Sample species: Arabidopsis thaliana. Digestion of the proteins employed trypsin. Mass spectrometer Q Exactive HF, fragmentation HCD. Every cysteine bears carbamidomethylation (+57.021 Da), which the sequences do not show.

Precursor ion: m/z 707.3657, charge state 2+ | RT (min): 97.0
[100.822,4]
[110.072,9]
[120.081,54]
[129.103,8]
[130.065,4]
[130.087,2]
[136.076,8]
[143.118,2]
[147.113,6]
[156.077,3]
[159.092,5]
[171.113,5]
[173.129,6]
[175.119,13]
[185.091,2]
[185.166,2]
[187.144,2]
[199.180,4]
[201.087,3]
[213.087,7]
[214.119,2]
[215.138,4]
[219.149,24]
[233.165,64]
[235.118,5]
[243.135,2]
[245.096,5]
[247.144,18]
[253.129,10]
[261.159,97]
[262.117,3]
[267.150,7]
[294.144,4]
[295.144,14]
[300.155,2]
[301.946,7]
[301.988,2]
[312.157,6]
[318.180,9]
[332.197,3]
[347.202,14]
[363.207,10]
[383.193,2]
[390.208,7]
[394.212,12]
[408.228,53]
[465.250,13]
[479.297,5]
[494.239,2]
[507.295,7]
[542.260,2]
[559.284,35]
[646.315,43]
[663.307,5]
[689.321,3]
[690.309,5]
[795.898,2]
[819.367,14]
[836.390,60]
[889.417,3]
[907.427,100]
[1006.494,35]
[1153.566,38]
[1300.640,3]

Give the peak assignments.
y8 907.427; b2 261.159; a2 233.165; y7 836.390; imm(F) 120.081; b3 408.228; y6 646.315; y10 1153.566; y9 1006.494; y5 559.284; int(FV-CO) 219.149; int(FV) 247.144; y3 347.202; int(FF) 295.144; y7-NH3 819.367; y1 175.119; int(FFVA) 465.250; int(FFV) 394.212; int(FVA) 318.180; b4 507.295; int(PD) 213.087; int(FF-CO) 267.150; int(VA) 171.113; imm(W) 159.092; y8-H2O 889.417; int(AW(kyn)) 262.117; y11 1300.640; int(VA-CO) 143.118; int(SP) 185.091; y5-NH3 542.260

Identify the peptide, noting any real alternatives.
IFFVAW(kyn)SPDTAR (90%)

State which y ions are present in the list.
y1, y3, y5, y6, y7, y8, y9, y10 and y11.

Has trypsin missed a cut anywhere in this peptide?
None were missed.

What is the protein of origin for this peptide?
Actin-depolymerizing factor 3 (ADF3, Q9ZSK4), residues 85 to 96 (shared; other genes: 1).